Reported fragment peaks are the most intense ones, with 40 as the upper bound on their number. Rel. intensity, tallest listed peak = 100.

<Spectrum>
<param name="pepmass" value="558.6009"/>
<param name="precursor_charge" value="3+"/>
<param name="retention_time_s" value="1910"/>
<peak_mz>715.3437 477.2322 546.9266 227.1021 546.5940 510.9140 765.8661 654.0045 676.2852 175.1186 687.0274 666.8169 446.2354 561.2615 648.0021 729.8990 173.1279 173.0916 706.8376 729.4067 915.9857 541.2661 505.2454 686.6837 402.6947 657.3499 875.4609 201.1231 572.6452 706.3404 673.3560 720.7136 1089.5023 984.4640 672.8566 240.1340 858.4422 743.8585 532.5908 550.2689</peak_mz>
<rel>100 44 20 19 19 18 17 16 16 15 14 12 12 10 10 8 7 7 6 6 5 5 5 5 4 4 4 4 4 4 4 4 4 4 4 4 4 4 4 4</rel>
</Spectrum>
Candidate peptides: {"(+42.01)-TTPSRPGMKDDAAER": "very strong"}
PTMs: acetylation on the N-terminus | Calculated monoisotopic mass: 1672.7839 Da | Precursor mass error: -1.8 ppm | Explained intensity: 61% | Cleavages seen: 9 of 14 | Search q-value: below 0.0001
Identified fragments: y1 at 175.1186, b2-H2O at 227.1021, y7²⁺ at 402.6947, y4 at 446.2354, y13³⁺ at 477.2322, y14³⁺ at 510.9140, y5 at 561.2615, y12²⁺ at 666.8169, y6 at 676.2852, y13-H2O²⁺ at 706.3404, y13-NH3²⁺ at 706.8376, y13²⁺ at 715.3437, y14²⁺ at 765.8661, y10 at 1089.5023

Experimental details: Sample from Cricetulus griseus. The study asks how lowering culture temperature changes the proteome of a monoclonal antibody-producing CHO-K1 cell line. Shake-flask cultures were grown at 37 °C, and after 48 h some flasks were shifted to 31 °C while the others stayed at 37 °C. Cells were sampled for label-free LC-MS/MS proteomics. Recorded for this sample: strain: CHO-K1 (monoclonal antibody producing); material: cells; medium: SFM-II; treatment: temperature shift to 31 °C. Protease used: trypsin. Fragmentation by HCD; spectra measured on Orbitrap Eclipse.